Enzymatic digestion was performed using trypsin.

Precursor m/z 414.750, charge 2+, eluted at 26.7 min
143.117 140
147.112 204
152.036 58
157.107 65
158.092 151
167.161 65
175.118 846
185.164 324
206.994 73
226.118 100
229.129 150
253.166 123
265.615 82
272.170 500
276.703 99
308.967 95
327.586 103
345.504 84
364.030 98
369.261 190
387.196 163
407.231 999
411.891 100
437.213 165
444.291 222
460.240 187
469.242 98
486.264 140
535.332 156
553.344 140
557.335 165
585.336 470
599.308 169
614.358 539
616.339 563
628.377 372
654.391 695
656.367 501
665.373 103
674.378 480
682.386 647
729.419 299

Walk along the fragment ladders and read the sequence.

A precursor at m/z 414.750 with charge 2+ means a neutral mass of 827.485 Da.

y fragments, read from the C-terminus, starting with one water and one proton (19.018):
y1 147.112: +128.094 = K
y(n) 460.240: +313.128 = a stretch that the mass alone does not identify
y(n) 616.339: +156.099 = R
y(n) 729.419: +113.080 = L/I
Intact peptide (MH+) less the final y ion: 99.07 = V

b series, N-terminal end first, starting from the mass of a proton (1.007):
b(n) 369.261: +368.254 = a stretch that the mass alone does not identify
b(n) 553.344: +184.083 = tentatively P + S, order unknown
b(n) 682.386: +129.042 = E
Mass difference, last b ion to MH+ minus H2O: 128.10 = K

From these steps alone: VLR[184.083 Da]EK. Any L could be I.

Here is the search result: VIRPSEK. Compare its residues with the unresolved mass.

- PS: calculated 184.085, observed 184.083
Total: 827.487 Da calculated, 827.485 Da from the precursor.

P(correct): 95%
Assigned peaks: y1+ 147.11, a2+ 185.16, b3+ 369.26, y4+ 460.24, b5-H2O+ 535.33, b5+ 553.34, y5-NH3+ 599.31, y5+ 616.34, a6+ 654.39, b6+ 682.39, y6+ 729.42